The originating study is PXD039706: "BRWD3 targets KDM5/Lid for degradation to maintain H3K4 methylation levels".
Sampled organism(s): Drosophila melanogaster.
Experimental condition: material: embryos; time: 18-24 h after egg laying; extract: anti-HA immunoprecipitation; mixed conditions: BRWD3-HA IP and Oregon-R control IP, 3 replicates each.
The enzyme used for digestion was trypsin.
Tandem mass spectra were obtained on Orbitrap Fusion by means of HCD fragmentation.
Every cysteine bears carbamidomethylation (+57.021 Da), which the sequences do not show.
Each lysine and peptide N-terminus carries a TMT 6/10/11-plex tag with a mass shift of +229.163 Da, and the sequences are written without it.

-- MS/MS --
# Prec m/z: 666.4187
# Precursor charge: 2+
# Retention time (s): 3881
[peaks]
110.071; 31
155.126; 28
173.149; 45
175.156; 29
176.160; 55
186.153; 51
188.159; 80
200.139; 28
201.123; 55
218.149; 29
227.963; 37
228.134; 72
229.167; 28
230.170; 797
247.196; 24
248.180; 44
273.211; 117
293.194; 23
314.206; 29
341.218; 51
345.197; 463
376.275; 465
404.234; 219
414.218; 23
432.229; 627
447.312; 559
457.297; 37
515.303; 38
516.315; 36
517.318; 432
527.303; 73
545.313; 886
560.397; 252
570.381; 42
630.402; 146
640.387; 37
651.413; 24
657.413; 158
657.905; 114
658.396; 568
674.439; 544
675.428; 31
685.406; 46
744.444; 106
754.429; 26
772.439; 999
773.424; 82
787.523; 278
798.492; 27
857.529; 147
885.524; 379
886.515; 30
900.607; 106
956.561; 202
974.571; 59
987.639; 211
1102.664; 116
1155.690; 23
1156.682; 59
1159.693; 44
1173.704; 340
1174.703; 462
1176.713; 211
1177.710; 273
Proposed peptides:
1. DSLINIAK | 0.99
Formula: C54[13C]8H108N12[15N]2O17
Calculated mass: 1330.8226 Da
Intensity explained: 78%
Bond coverage: 7 of 7
From protein: T-complex protein 1 subunit alpha (CCT1, P12613)
Location: 149-156
Protein's organism: Drosophila melanogaster
Measured neutral mass: 1330.823 Da
Annotation:
772.439	b5
545.313	b3
230.170	whole tag
432.229	b2
658.396	b4
447.312	y2
674.439	y4
376.275	y1
345.197	b1
517.318	a3
885.524	b6
787.523	y5
560.397	y3
404.234	a2
987.639	y7
956.561	b7
657.413	prec-H2O^2
857.529	a6
630.402	a4
657.905	prec-NH3^2
900.607	y6
744.444	a5
527.303	b3-H2O
228.134	int IN
201.123	int SL
341.218	int LIN
640.387	b4-H2O
314.206	int SLI
200.139	int IN-CO
754.429	b5-H2O
414.218	b2-H2O